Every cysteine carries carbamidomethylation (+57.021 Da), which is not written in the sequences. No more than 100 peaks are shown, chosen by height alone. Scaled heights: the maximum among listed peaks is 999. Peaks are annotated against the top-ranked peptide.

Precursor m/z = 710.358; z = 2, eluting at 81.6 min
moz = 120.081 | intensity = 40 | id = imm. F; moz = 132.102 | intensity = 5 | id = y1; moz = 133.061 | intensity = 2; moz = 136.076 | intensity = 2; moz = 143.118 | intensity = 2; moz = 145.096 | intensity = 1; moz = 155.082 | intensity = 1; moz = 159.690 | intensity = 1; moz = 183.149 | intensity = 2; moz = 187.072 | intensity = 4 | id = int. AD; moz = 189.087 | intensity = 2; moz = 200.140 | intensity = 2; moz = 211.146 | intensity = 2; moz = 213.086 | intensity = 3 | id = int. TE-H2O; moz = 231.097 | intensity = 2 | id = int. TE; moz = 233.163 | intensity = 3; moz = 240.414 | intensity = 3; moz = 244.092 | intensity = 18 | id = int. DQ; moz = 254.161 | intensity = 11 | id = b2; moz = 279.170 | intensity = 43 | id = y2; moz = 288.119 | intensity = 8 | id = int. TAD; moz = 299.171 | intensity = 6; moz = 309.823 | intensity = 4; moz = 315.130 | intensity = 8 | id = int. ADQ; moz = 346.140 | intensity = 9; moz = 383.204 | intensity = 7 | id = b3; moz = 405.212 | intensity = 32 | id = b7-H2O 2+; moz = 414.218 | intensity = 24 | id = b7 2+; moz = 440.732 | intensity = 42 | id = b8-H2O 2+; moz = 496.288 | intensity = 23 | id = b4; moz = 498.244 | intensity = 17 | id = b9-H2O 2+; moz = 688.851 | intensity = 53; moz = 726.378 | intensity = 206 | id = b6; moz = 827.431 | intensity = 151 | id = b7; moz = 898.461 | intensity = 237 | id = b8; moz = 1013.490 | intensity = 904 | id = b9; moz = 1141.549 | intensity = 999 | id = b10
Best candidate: RPELTETADQFI
Assignment confidence: 99%
Other contenders: -
Modified residues: none
Matched intensity: 97%
Cleavages seen: 9 of 11
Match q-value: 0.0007
Species: Homo sapiens
Observed mass: 1418.701 Da
Residues whose order the peaks leave open: R1-P2, T5-E6

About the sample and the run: Taxon: Homo sapiens. Conditions of this sample: clinical group: ovarian cancer metastasis; extract: ECM enrichment, urea solubilization, trypsin digest. Protein cleavage by trypsin. The experiment used Q Exactive as its mass spectrometer.